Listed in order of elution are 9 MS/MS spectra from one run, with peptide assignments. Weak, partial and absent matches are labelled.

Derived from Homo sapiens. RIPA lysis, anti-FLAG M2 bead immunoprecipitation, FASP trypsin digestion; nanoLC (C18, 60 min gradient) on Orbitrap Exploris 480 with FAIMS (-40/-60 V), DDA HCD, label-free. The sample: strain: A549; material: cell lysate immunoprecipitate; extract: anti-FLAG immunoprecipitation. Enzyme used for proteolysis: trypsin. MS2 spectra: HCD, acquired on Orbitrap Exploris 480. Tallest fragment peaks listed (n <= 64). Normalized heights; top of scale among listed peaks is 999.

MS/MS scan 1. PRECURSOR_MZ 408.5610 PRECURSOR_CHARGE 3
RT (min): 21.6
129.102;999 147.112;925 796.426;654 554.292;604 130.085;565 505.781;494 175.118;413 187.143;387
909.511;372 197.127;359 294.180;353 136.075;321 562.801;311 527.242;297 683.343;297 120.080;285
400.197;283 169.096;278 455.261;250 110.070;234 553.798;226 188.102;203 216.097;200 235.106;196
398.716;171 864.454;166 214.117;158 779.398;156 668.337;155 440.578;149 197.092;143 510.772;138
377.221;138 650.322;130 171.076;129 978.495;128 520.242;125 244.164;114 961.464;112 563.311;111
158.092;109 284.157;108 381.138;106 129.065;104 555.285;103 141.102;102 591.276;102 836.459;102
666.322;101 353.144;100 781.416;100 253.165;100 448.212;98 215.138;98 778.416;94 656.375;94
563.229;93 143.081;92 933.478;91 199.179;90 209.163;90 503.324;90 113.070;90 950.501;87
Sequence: VNTLIRPD(-h2o)GEK - tentative / VNTLIRPDGE(-h2o)K - speculative
The fragments leave the site open.
Neutral mass: 1222.661 Da
Marked peaks for the leading candidate: 147.112 is y1, 527.242 is y5, 683.343 is y6, 796.426 is y7, 398.716 is y7++, 909.511 is y8, 455.261 is y8++, 505.781 is y9++, 562.801 is y10++, 214.117 is b2, 129.102 is y1-H2O, 130.085 is y1-NH3, 666.322 is y6-NH3, 778.416 is y7-H2O, 779.398 is y7-NH3, 553.798 is y10-H2O++, 554.292 is y10-NH3++, 197.092 is b2-NH3, 187.143 is TL-CO internal, 188.102 is NT-CO internal, 197.127 is TL-H2O internal, 215.138 is TL internal, 216.097 is NT internal, 381.138 is PD(-h2o)GE internal

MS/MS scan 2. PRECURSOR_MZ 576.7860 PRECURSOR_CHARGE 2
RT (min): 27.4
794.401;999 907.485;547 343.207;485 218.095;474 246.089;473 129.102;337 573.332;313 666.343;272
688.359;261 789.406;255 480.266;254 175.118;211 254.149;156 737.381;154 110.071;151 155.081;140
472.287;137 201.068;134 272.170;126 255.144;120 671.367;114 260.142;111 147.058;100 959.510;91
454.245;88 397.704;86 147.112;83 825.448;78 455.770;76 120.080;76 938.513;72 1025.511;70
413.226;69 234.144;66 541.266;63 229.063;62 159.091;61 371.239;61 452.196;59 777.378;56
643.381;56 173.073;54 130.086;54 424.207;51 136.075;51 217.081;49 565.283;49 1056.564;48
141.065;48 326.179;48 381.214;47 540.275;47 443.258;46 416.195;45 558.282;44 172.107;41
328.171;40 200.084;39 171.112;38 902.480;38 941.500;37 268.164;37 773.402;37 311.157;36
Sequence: AC[+71.0371]IGAWHPAR - good
Neutral mass: 1151.557 Da
Marked peaks: 175.118 is y1, 343.207 is y3, 480.266 is y4, 666.343 is y5, 737.381 is y6, 794.401 is y7, 397.704 is y7++, 907.485 is y8, 454.245 is y8++, 541.266 is y9++, 246.089 is b2, 416.195 is b4, 326.179 is y3-NH3, 777.378 is y7-NH3, 218.095 is a2, 171.112 is IG internal, 110.071 is imm. H, 159.091 is imm. W

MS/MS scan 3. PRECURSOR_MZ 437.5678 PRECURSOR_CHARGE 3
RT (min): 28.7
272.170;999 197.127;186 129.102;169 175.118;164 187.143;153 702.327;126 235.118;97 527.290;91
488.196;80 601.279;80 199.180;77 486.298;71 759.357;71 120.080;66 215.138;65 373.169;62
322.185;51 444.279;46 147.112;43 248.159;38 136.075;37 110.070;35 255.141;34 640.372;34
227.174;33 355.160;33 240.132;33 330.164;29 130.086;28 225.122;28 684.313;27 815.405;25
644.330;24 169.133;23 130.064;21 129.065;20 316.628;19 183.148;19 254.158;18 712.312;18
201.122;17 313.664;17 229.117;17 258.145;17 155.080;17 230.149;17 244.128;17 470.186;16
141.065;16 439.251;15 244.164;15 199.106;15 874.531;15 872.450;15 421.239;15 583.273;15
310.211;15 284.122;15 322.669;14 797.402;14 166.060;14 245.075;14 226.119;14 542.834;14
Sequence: (pyro)-ELLTLDEKDPR - fair
Neutral mass: 1309.682 Da
Marked peaks: 175.118 is y1, 272.170 is y2, 258.145 is y4++, 644.330 is y5, 322.669 is y5++, 759.357 is y6, 872.450 is y7, 225.122 is b2, 439.251 is b4, 254.158 is y2-H2O, 255.141 is y2-NH3, 313.664 is y5-H2O++, 421.239 is b4-H2O, 197.127 is a2, 310.211 is a3, 187.143 is LT-CO internal, 199.180 is LL-CO internal, 201.122 is LD-CO internal, 215.138 is LT internal, 227.174 is LL internal, 229.117 is LD internal, 244.128 is KD internal, 245.075 is DE internal, 330.164 is TLD internal, 355.160 is DEK-H2O internal, 373.169 is DEK internal, 488.196 is DEKD internal

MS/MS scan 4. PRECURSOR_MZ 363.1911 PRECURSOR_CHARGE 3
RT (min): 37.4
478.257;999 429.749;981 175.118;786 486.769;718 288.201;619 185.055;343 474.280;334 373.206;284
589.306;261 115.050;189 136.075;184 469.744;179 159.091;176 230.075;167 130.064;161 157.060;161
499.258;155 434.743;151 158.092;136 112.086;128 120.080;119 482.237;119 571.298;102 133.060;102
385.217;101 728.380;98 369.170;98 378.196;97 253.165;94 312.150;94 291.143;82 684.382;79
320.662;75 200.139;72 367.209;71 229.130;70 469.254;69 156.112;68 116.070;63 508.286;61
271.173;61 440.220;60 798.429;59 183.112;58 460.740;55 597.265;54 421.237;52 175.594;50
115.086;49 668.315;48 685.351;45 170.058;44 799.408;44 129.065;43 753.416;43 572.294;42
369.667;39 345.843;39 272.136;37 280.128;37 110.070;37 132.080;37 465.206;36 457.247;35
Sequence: N(deam)NLRDWLR - good
Formula: C47H74N16O14
Monoisotopic mass: 1086.5570 Da
Error: -5.1 ppm
Bond coverage: 7 of 7
Neutral mass: 1086.551 Da
Order taken from the database: none
Marked peaks: 175.118 is y1, 288.201 is y2, 474.280 is y3, 589.306 is y4, 373.206 is y5++, 429.749 is y6++, 486.769 is y7++, 230.075 is b2, 499.258 is b4, 158.092 is y1-NH3, 271.173 is y2-NH3, 229.130 is y3-NH3++, 571.298 is y4-H2O, 728.380 is y5-NH3, 421.237 is y6-NH3++, 478.257 is y7-NH3++, 482.237 is b4-NH3, 597.265 is b5-NH3, 272.136 is RD internal, 385.217 is LRD internal, 112.086 is imm. R-NH3, 159.091 is imm. W

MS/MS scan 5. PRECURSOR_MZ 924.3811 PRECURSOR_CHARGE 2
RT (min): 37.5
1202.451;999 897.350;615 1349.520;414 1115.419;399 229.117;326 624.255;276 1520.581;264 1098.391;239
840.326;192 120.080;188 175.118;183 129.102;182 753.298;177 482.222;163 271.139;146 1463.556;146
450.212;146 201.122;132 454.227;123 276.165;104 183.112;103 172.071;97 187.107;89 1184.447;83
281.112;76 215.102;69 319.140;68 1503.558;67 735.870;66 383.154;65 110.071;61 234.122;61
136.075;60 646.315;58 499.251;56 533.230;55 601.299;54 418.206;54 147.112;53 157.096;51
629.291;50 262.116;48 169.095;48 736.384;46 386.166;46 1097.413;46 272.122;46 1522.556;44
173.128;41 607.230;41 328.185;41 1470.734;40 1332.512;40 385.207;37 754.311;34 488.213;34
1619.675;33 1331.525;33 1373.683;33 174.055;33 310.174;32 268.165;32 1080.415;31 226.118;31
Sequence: LDVGNFSW[+31.9898]GSEC[+71.0371]C[+71.0371]TR - tentative
Neutral mass: 1846.748 Da
Marked peaks: 175.118 is y1, 276.165 is y2, 450.212 is y3, 624.255 is y4, 753.298 is y5, 840.326 is y6, 897.350 is y7, 1115.419 is y8, 1202.451 is y9, 1349.520 is y10, 1463.556 is y11, 1520.581 is y12, 229.117 is b2, 328.185 is b3, 385.207 is b4, 499.251 is b5, 646.315 is b6, 607.230 is y4-NH3, 1097.413 is y8-H2O, 1098.391 is y8-NH3, 1184.447 is y9-H2O, 1503.558 is y12-NH3, 310.174 is b3-H2O, 482.222 is b5-NH3, 629.291 is b6-NH3, 201.122 is a2, 129.102 is VG-CO internal, 157.096 is VG internal, 172.071 is GN internal, 187.107 is DV-CO internal, 215.102 is DV internal, 234.122 is NF-CO internal, 262.116 is NF internal, 271.139 is VGN internal, 272.122 is DVG internal, 319.140 is GNF internal, 386.166 is DVGN internal, 418.206 is VGNF internal, 120.080 is imm. F

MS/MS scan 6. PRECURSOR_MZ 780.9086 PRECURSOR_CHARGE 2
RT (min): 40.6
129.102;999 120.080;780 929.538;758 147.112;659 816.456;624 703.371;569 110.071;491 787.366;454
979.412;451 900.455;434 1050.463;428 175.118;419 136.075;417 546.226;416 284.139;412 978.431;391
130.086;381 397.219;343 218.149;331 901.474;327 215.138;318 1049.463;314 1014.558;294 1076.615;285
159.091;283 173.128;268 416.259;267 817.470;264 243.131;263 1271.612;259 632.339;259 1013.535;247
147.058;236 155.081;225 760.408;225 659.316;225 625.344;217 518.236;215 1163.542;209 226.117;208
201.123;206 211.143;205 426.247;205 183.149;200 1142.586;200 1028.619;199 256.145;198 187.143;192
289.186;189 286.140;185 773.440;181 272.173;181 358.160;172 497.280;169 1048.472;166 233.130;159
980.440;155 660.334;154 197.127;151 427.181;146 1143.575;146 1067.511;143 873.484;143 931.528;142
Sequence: LEDC[+71.0371]VLLATDVAAR picked at isotope +1 - good
Neutral mass: 1559.803 Da (M+1 peak)
Marked peaks: 175.118 is y1, 416.259 is y4, 632.339 is y6, 703.371 is y7, 816.456 is y8, 929.538 is y9, 243.131 is b2, 358.160 is b3, 215.138 is a2

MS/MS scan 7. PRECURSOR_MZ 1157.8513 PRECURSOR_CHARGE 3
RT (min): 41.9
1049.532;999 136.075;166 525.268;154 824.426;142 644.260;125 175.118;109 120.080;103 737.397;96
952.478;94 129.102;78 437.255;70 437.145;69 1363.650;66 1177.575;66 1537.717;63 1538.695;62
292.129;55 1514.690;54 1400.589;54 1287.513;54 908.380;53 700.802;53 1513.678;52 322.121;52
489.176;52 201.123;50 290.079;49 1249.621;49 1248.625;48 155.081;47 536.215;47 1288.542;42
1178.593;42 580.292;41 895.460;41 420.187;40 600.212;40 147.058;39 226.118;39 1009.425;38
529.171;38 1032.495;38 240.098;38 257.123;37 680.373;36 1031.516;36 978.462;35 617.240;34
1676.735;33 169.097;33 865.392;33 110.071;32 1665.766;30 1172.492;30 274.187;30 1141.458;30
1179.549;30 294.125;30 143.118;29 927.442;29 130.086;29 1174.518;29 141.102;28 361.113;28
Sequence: FC[+71.0371]DVKDETYDLLYQ[+0.9840]QC[+71.0371]DAQPGASGSGVYVR picked at isotope +1 - tentative / FC[+71.0371]DVKDETYDLLYQQC[+71.0371]DAQPGASGSGVYVR picked at isotope +2 - speculative / FC[+71.0371]DVKDETYDLLYQQ[+0.9840]C[+71.0371]DAQPGASGSGVYVR picked at isotope +1 - speculative
Either deamidation, or the instrument picked a heavier isotope.
Neutral mass: 3470.532 Da (M+1 peak)
Marked peaks for the leading candidate: 175.118 is y1, 274.187 is y2, 437.255 is y3, 680.373 is y6, 737.397 is y7, 824.426 is y8, 895.460 is y9, 952.478 is y10, 1049.532 is y11, 525.268 is y11++, 1177.575 is y12, 1248.625 is y13, 1363.650 is y14, 1537.717 is y15, 1665.766 is y16, 322.121 is b2, 437.145 is b3, 536.215 is b4, 908.380 is b7, 1009.425 is b8, 1172.492 is b9, 1287.513 is b10, 644.260 is b10++, 1400.589 is b11, 700.802 is b11++, 1513.678 is b12, 1676.735 is b13, 1288.542 is b21++, 1031.516 is y11-H2O, 1032.495 is y11-NH3, 580.292 is y12-H2O++, 294.125 is a2, 155.081 is PG internal, 226.118 is QP internal, 290.079 is C[+71.0371]D internal, 489.176 is QC[+71.0371]DA internal, 120.080 is imm. F, 136.075 is imm. Y, 1249.621 is y13 isotope, 1514.690 is b12 isotope

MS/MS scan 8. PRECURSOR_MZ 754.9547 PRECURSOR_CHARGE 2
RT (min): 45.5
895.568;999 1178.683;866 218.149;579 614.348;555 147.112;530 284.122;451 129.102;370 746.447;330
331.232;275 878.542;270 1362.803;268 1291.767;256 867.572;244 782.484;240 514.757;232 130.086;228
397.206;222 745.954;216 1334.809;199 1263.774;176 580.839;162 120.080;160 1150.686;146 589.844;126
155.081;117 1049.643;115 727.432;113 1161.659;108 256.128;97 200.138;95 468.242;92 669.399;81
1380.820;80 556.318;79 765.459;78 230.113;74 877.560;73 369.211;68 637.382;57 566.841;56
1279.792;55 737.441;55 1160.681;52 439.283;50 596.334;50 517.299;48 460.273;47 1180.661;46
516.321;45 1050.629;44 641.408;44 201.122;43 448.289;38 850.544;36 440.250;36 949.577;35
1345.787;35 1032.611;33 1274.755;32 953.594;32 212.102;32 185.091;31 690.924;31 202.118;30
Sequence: QTAVRLLLPGELAK - firm
Formula: C68H121N19O19
Monoisotopic mass: 1507.9086 Da
Error: -9.1 ppm
Bond coverage: 11 of 13
Neutral mass: 1507.895 Da
Order taken from the database: A3-R5
Marked peaks: 147.112 is y1, 218.149 is y2, 331.232 is y3, 460.273 is y4, 517.299 is y5, 614.348 is y6, 727.432 is y7, 953.594 is y9, 1279.792 is y12, 690.924 is y13++, 230.113 is b2, 556.318 is b5, 669.399 is b6, 782.484 is b7, 895.568 is b8, 448.289 is b8++, 1049.643 is b10, 1178.683 is b11, 589.844 is b11++, 1291.767 is b12, 1362.803 is b13, 129.102 is y1-H2O, 130.086 is y1-NH3, 200.138 is y2-H2O, 201.122 is y2-NH3, 596.334 is y6-H2O, 212.102 is b2-H2O, 284.122 is b3-NH3, 765.459 is b7-NH3, 877.560 is b8-H2O, 878.542 is b8-NH3, 439.283 is b8-H2O++, 1032.611 is b10-NH3, 516.321 is b10-H2O++, 1160.681 is b11-H2O, 1161.659 is b11-NH3, 580.839 is b11-H2O++, 637.382 is b12-H2O++, 1345.787 is b13-NH3, 202.118 is a2, 641.408 is a6, 867.572 is a8, 1150.686 is a11, 1263.774 is a12, 1334.809 is a13, 745.954 is parent-H2O++, 746.447 is parent-NH3++, 155.081 is PG internal, 397.206 is LPGE internal, 468.242 is PGELA internal

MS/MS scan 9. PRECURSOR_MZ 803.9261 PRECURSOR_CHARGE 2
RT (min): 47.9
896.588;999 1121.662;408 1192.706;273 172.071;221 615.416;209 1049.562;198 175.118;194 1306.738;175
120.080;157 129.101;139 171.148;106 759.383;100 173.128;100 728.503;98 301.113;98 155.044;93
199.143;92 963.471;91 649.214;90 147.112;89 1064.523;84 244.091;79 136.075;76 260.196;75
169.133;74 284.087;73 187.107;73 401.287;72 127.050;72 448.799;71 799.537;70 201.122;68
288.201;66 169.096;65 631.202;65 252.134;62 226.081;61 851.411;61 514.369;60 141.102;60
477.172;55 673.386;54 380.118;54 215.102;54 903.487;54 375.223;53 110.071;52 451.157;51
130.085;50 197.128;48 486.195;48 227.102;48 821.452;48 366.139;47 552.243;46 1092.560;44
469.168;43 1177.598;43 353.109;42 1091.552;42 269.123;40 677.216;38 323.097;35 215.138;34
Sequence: GNENAN(-nh3)GAPAITLLIR - fair
Neutral mass: 1605.838 Da
Marked peaks: 175.118 is y1, 288.201 is y2, 401.287 is y3, 514.369 is y4, 615.416 is y5, 728.503 is y6, 799.537 is y7, 896.588 is y8, 448.799 is y8++, 1121.662 is y11, 1192.706 is y12, 1306.738 is y13, 172.071 is b2, 301.113 is b3, 486.195 is b5, 155.044 is b2-NH3, 284.087 is b3-NH3, 469.168 is b5-NH3, 141.102 is AP-CO internal, 169.096 is AP internal, 197.128 is IT-H2O internal, 215.138 is IT internal, 226.081 is AN(-nh3)G internal, 244.091 is NE internal